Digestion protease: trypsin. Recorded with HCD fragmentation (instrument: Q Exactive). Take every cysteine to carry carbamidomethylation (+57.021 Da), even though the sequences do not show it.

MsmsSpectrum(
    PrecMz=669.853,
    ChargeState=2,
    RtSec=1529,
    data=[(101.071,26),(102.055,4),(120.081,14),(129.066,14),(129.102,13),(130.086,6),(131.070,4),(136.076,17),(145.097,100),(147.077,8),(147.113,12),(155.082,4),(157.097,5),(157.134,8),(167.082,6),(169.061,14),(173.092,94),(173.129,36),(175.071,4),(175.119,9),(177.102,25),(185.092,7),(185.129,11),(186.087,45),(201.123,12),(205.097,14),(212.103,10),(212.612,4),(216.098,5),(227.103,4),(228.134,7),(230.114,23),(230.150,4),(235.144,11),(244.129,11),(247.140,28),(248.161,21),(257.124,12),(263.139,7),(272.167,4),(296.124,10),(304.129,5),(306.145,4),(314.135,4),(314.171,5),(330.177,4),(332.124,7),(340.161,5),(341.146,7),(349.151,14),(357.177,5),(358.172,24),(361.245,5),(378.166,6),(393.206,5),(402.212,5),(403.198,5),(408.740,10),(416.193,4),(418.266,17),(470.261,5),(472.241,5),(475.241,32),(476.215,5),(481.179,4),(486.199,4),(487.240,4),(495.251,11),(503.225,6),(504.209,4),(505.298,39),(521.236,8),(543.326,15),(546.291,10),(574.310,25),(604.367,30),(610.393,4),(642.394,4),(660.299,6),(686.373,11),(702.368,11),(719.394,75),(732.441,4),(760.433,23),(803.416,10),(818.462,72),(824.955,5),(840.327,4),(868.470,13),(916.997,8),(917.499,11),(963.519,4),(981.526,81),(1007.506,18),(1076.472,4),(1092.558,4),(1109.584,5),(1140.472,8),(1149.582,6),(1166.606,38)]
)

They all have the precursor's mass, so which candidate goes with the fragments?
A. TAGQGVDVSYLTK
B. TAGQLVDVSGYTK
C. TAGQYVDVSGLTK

Chosen: C (TAGQYVDVSGLTK). b and y ions that find a matching peak: 9 for A, 8 for B and 15 for C.

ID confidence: 0.90
Identified fragments:
- 101.071: imm Q
- 129.066: internal AG
- 129.102: y1-18
- 130.086: y1-17
- 136.076: imm Y
- 145.097: a2
- 147.113: y1
- 155.082: b2-18
- 173.092: b2
- 186.087: internal GQ
- 212.103: b3-18
- 230.114: b3
- 230.150: y2-18
- 235.144: internal YV-28
- 244.129: internal VSG
- 248.161: y2
- 257.124: internal AGQ
- 263.139: internal YV
- 314.171: internal VDV
- 330.177: a4
- 340.161: b4-18
- 341.146: b4-17
- 349.151: internal GQY
- 358.172: b4
- 361.245: y3
- 378.166: internal YVD
- 418.266: y4
- 503.225: b5-18
- 504.209: b5-17
- 505.298: y5
- 521.236: b5
- 546.291: y10-18^2+
- 604.367: y6
- 702.368: y7-17
- 719.394: y7
- 818.462: y8
- 963.519: y9-18
- 981.526: y9
- 1092.558: y10-17
- 1109.584: y10
- 1149.582: y11-17
- 1166.606: y11